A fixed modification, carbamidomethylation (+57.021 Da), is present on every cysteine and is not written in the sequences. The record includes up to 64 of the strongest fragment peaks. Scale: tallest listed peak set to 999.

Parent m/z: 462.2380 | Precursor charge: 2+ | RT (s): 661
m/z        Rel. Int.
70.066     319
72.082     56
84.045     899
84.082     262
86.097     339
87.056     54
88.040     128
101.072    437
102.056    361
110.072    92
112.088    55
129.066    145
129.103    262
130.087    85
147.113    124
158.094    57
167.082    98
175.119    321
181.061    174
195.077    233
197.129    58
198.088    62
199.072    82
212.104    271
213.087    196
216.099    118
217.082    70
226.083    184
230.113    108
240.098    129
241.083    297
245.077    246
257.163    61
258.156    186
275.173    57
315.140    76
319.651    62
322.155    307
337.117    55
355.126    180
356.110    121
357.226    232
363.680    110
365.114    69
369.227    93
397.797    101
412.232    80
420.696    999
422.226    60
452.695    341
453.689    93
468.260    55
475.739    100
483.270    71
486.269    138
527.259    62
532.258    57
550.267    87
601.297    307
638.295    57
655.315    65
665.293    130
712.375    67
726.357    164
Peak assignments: y1 = 175.119, y3 = 369.227, y4 = 483.270, y6 = 712.375, b2 = 212.104, y1-17 = 158.094, b2-17 = 195.077, imm P = 70.066, imm Q-17 = 84.045, imm N = 87.056, imm Q = 101.072, imm R-17 = 112.088
Peptide: PNTQNPPR (60%)
Precursor neutral mass: 922.461 Da

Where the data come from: The biological material was derived from Homo sapiens. Digested with trypsin. Fragmentation was carried out by HCD.